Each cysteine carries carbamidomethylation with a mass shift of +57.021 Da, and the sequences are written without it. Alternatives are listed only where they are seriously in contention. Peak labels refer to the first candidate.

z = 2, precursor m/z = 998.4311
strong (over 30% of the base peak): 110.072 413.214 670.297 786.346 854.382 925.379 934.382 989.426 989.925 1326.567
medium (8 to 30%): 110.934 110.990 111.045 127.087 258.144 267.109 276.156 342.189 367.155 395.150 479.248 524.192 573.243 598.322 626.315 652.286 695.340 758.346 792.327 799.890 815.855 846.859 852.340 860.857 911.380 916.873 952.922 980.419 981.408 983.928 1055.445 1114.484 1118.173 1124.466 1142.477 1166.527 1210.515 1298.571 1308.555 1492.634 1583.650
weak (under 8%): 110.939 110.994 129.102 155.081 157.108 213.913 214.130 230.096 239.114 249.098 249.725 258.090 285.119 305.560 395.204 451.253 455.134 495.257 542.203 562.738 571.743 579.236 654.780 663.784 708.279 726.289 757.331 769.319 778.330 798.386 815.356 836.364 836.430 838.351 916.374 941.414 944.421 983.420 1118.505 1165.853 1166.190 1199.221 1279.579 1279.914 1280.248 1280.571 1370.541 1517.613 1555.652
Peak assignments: 989.925: p-NH3^2, 670.297: y5, 989.426: p-H2O^2, 413.214: y3, 110.072: imm(H), 925.379: b16^2, 854.382: y7, 1326.567: b12, 786.346: b6, 267.109: internal HE, 1142.477: b10, 860.857: b15^2, 981.408: b8-NH3, 1308.555: b12-H2O, 626.315: b5, 1210.515: y11, 524.192: internal PCHE, 479.248: b4, 980.419: b8-H2O, 911.380: y16-H2O^2, 1124.466: b10-H2O, 1055.445: b9, 852.340: b15-NH3^2, 1114.484: a10, 916.873: b16-NH3^2, 758.346: a6, 792.327: b14^2, 1298.571: a12, 598.322: a5, 1583.650: b14, 276.156: y2, 342.189: b3, 258.144: y2-H2O, 573.243: y4, 395.150: internal PCH, 652.286: y5-H2O, 941.414: y8, 708.279: internal PSPCHE, 1370.541: y12, 663.784: b12^2, 562.738: b10-H2O^2, 654.780: b12-H2O^2, 1555.652: a14, 258.090: internal CP, 249.098: internal HE-H2O, 395.204: y3-H2O, 1517.613: y13, 571.743: b10^2, 757.331: y6, 579.236: internal PSPCH, 451.253: a4, 769.319: b6-NH3, 836.364: y7-H2O, 916.374: b16-H2O^2, 239.114: internal HE-CO, 214.130: b2, 230.096: internal CP-CO, 129.102: y1-H2O
Rank 1: RGQHFCPDGSPSPCHEK - high, 99%
Modified residues: only the fixed ones
Calculated monoisotopic mass: 1994.8476 Da
Backbone bonds with an ion: 13 of 16
Neutral mass: 1994.848 Da
Residues the ladder does not order: R1-G2, P7-G9

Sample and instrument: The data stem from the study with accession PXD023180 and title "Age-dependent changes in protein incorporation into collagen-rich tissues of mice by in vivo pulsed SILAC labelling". Organism of origin: Mus musculus. For digestion, trypsin was used. Fragmentation type: HCD.